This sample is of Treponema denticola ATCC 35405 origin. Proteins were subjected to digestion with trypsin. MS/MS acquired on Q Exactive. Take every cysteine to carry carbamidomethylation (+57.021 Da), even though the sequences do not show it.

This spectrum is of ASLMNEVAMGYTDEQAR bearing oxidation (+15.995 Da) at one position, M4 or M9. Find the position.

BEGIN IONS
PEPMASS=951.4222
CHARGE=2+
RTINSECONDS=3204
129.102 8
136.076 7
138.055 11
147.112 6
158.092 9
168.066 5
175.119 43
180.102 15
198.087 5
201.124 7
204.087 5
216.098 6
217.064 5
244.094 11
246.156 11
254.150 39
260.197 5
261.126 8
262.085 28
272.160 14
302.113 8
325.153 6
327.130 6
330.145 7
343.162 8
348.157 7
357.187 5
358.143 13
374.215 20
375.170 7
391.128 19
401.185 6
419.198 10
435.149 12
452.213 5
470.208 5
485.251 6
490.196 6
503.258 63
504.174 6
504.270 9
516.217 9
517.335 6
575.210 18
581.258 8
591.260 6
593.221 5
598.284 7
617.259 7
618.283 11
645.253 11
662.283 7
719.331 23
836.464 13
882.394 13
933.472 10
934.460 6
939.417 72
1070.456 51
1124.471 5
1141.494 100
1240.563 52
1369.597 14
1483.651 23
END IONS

The ions y9 at 1070.456, y10 at 1141.494 and y11 at 1240.563 fit M4 and not M9. M4 bears the modification, and the peptide is ASLM(ox)NEVAMGYTDEQAR.

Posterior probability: 99%
Ions assigned: 136.076 is immonium Y | 158.092 is y1-NH3 | 175.119 is y1 | 201.124 is int SL | 216.098 is int NE-CO | 244.094 is int NE | 246.156 is y2 | 254.150 is b3-H2O | 261.126 is int LM(ox) | 262.085 is int M(ox)N | 272.160 is b3 | 325.153 is int NEV-H2O | 330.145 is int SLM(ox)-H2O | 343.162 is int NEV | 348.157 is int SLM(ox) | 357.187 is y3-NH3 | 374.215 is y3 | 375.170 is int LM(ox)N | 391.128 is int M(ox)NE | 401.185 is b4-H2O | 419.198 is b4 | 470.208 is y8++ | 485.251 is y4-H2O | 490.196 is int M(ox)NEV | 503.258 is y4 | 516.217 is b5-NH3 | 598.284 is b6-CH4SO | 618.283 is y5 | 645.253 is b6-NH3 | 662.283 is b6 | 719.331 is y6 | 882.394 is y7 | 939.417 is y8 | 1070.456 is y9 | 1124.471 is y10-NH3 | 1141.494 is y10 | 1240.563 is y11 | 1369.597 is y12 | 1483.651 is y13